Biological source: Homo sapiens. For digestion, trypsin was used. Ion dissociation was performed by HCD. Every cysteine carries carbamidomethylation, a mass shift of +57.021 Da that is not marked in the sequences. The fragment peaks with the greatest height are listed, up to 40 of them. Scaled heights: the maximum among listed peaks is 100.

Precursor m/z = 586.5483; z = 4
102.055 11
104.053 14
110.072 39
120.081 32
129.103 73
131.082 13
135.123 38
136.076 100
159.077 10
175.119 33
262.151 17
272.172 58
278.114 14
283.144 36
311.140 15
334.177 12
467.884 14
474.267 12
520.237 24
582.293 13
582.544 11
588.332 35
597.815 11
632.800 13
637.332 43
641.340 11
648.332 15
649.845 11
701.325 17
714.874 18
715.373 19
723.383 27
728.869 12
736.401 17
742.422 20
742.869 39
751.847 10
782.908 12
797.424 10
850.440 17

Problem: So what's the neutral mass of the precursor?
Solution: 2342.164 Da, where the mass equals 4 times (m/z − 1.00728).

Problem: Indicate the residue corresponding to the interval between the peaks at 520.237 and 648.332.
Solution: Measured gap 128.095 versus residue mass 128.095: a match to lysine (K).

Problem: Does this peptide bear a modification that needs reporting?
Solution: Negative.

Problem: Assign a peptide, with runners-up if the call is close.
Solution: KLRGTADVTHDLQEMKEESR - 99%

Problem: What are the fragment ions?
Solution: 110.07 H immonium, 175.12 y1, 520.24 y4, 742.42 b7, 701.33 y11++, 262.15 y2, 648.33 y5, 104.05 M immonium, 467.88 y11+++, 582.29 precursor-NH3++++, 632.80 y10++, 782.91 b14++, 597.82 b11++, 582.54 precursor-NH3++++ isotope, 102.06 E immonium, 751.85 y12++

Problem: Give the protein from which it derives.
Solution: Solute carrier family 2, facilitated glucose transporter member 1 (SLC2A1, P11166), residues 230 to 249.

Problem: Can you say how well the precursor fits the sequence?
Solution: Error -0.3 ppm vs. calculated m/z 586.5485.

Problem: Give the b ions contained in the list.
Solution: b7, b11 and b14.

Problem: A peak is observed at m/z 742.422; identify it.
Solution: m/z 742.422 is labelled b7, which refers to the first 7 residues (KLRGTAD), charge 1+.